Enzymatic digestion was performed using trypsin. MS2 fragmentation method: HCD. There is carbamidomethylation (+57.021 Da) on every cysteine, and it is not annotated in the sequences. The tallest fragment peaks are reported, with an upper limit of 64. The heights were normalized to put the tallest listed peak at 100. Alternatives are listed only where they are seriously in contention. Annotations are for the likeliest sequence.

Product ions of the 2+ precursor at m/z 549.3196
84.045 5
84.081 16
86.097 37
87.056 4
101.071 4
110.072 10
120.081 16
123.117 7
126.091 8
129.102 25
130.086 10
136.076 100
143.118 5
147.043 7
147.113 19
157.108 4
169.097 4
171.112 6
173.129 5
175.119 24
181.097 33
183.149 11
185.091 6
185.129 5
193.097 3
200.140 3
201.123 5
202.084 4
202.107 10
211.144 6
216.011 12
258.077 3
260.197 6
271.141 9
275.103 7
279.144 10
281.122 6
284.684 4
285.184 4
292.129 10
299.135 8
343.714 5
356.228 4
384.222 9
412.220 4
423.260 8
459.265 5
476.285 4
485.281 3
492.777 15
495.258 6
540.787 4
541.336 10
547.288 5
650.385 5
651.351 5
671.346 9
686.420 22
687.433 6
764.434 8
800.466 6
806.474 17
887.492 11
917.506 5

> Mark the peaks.
86.097,imm L/I
175.119,y1
686.420,y6
492.777,y9 2+
183.149,a2
887.492,y8
384.222,a4
299.135,internal-PSN
211.144,b2
800.466,y7
281.122,internal-PSN-H2O
343.714,y6 2+
476.285,y4
157.108,y1-H2O
412.220,b4
87.056,imm N

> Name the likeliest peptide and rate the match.
LPSNPISTLR
Chance of being right: 0.99